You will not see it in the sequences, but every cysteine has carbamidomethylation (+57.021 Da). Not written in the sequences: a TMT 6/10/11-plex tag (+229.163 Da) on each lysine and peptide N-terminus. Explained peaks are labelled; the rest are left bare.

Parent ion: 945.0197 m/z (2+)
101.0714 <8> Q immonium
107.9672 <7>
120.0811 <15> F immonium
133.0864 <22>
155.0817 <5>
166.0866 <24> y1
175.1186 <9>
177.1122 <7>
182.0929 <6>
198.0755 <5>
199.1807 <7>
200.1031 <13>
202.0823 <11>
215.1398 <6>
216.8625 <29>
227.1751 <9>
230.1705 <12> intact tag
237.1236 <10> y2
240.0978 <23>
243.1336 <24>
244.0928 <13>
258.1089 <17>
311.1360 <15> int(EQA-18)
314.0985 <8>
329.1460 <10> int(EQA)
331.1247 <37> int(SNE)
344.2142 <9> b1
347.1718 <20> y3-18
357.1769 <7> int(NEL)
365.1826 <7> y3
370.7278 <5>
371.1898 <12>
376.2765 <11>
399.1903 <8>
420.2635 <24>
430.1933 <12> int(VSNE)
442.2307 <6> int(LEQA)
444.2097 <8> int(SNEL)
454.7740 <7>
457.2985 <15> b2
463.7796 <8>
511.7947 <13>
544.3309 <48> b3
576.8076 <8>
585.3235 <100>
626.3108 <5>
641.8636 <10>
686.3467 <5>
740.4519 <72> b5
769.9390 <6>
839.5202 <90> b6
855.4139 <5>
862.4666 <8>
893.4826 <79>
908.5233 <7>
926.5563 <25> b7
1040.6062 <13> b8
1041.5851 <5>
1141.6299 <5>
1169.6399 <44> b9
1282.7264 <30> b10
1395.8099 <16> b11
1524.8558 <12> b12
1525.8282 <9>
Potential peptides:
#1 NLSPVVSNELLEQAF: very high, 99%
Modifications: only the fixed ones
Theoretical neutral mass: 1888.0145 Da
Error: +5.5 ppm
Bonds covered: 13 of 14
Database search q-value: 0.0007
Protein: Paraspeckle component 1 (Pspc1, Q4KLH4)
Species: Rattus norvegicus
Specificity: one end was not made by the enzyme

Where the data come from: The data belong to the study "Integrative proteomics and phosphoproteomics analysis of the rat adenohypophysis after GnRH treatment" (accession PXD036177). Derived from Rattus norvegicus. The sample: material: adenohypophysis; multiplexed conditions: negative control and GnRH (gonadorelin) treated. Protease for the digest: trypsin. Spectra from Q Exactive HF, fragmentation method HCD.